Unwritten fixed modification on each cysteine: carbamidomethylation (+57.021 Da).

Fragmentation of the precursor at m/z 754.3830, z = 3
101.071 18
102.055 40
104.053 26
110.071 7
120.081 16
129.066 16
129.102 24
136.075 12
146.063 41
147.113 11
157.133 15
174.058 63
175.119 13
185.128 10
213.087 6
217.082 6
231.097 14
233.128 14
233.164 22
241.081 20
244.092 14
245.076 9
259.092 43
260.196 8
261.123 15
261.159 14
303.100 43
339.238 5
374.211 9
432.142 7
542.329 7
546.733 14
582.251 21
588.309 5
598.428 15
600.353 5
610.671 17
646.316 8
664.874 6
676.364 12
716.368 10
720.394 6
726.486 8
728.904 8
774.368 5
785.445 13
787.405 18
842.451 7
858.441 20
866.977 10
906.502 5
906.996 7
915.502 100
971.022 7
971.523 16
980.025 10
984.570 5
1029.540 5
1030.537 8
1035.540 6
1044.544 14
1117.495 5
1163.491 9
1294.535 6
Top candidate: [+42.0106]-MEEPYLQESKEEGAPLKLK
Confidence: 0.99
Chemical formula: C100H161N23O34S
Calculated monoisotopic mass: 2260.1297 Da
Precursor mass error: -1.1 ppm
Explained intensity: 68%
Bonds covered: 13 of 18
Source protein: Polyhomeotic-like protein 2 (PHC2, Q8IXK0)
Protein positions: 623-641
Precursor neutral mass: 2260.127 Da
Order not fixed by the main ion series: S9-K10, G13-A14, P15-K17
Assignments:
101.071 18 imm. Q
102.055 40 imm. E
104.053 26 imm. M
110.071 7 unassigned
120.081 16 unassigned
129.066 16 int. GA
129.102 24 y1-H2O
136.075 12 imm. Y
146.063 41 a1
147.113 11 y1
157.133 15 unassigned
174.058 63 b1
175.119 13 unassigned
185.128 10 unassigned
213.087 6 unassigned
217.082 6 int. ES
231.097 14 int. EE-CO
233.128 14 int. PY-CO
233.164 22 unassigned
241.081 20 int. EE-H2O
244.092 14 unassigned
245.076 9 unassigned
259.092 43 int. EE
260.196 8 y2
261.123 15 int. PY
261.159 14 unassigned
303.100 43 b2
339.238 5 int. PLK
374.211 9 unassigned
432.142 7 b3
542.329 7 unassigned
546.733 14 unassigned
582.251 21 unassigned
588.309 5 unassigned
598.428 15 y5
600.353 5 y11 2+
610.671 17 y16 3+
646.316 8 unassigned
664.874 6 y12 2+
676.364 12 unassigned
716.368 10 unassigned
720.394 6 y13-NH3 2+
726.486 8 y7
728.904 8 y13 2+
774.368 5 unassigned
785.445 13 y14 2+
787.405 18 unassigned
842.451 7 unassigned
858.441 20 unassigned
866.977 10 y15 2+
906.502 5 y16-H2O 2+
906.996 7 y16-NH3 2+
915.502 100 y16 2+
971.022 7 y17-H2O 2+
971.523 16 unassigned
980.025 10 y17 2+
984.570 5 y9
1029.540 5 unassigned
1030.537 8 unassigned
1035.540 6 y18-H2O 2+
1044.544 14 y18 2+
1117.495 5 unassigned
1163.491 9 unassigned
1294.535 6 unassigned

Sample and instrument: Sampled organism(s): Homo sapiens. Sample details: method: strong cation exchange fractionation; extract: strong cation exchange peptide fraction; fraction: SCX fraction 4. Fragmentation mode: HCD.